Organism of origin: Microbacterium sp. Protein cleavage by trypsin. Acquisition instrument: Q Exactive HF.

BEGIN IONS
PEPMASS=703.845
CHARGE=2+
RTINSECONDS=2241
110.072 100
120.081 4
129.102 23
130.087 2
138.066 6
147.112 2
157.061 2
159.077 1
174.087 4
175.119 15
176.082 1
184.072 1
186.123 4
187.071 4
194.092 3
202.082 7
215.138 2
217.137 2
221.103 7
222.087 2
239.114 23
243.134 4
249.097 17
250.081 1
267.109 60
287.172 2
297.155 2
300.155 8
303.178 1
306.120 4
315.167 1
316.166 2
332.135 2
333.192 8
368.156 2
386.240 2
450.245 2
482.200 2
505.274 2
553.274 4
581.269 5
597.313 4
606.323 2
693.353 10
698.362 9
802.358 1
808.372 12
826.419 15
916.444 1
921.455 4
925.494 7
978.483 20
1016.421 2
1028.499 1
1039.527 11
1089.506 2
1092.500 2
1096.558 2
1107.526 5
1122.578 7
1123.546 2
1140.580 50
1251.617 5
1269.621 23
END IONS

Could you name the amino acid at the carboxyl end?
Arginine, i.e. R.

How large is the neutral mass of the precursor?
1405.675 Da, obtained as 2 × (m/z − 1.00728).

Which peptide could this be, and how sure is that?
1. HETNVQTFFQR (confidence 99%)

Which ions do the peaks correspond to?
110.072: H immonium | 120.081: F immonium | 175.119: y1 | 239.114: a2 | 249.097: b2-H2O | 267.109: b2 | 297.155: internal TNV-H2O | 303.178: y2 | 315.167: internal TNV | 368.156: b3 | 450.245: y3 | 482.200: b4 | 553.274: a5 | 581.269: b5 | 597.313: y4 | 698.362: y5 | 826.419: y6 | 925.494: y7 | 1039.527: y8 | 1122.578: y9-H2O | 1123.546: y9-NH3 | 1140.580: y9 | 1251.617: y10-H2O | 1269.621: y10
Likely also present: ADLEGLDSTTASAR/2 at m/z 703.84, with 187.071: b2 | 300.155: b3 | 505.274: y5 | 606.323: y6 | 693.353: y7 | 978.483: y10 | 1107.526: y11